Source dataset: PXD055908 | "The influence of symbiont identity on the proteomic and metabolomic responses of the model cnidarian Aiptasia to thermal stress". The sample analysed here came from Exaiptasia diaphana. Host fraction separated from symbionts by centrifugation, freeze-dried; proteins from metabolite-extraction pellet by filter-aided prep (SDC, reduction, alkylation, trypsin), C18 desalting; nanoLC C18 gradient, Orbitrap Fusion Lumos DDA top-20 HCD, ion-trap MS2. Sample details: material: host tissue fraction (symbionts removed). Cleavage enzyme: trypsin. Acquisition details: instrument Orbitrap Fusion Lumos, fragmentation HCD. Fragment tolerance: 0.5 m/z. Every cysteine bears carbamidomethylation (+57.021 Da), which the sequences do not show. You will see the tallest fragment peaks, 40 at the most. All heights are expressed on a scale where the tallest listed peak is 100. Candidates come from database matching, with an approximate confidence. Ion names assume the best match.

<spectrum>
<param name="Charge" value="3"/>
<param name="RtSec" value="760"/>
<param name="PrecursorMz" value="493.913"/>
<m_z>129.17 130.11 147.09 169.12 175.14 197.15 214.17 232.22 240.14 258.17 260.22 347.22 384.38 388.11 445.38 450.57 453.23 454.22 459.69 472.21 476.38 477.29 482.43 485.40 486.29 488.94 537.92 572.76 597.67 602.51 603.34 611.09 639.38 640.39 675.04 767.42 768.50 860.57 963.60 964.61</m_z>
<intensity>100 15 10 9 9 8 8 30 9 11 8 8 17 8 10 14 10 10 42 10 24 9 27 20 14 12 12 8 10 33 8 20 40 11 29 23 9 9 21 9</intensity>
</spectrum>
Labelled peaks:
mz,ion
175.14,y1
232.22,y2
347.22,y3
476.38,y4
639.38,y5
767.42,y6
384.38,y6(2+)
963.60,y8
482.43,y8(2+)
611.09,y10(2+)
675.04,y11(2+)
450.57,y11(3+)
260.22,b2
214.17,y2-H2O
537.92,y9-H2O(2+)
477.29,y4+i
640.39,y5+i
768.50,y6+i
964.61,y8+i
Proposed sequence: MKQEPVKYEDGR (confident, 99%)
Mods: none; Calculated monoisotopic mass: 1478.7188 Da; Intensity explained: 47%; Backbone bonds with an ion: 9 of 11; Measured neutral mass: 1478.717 Da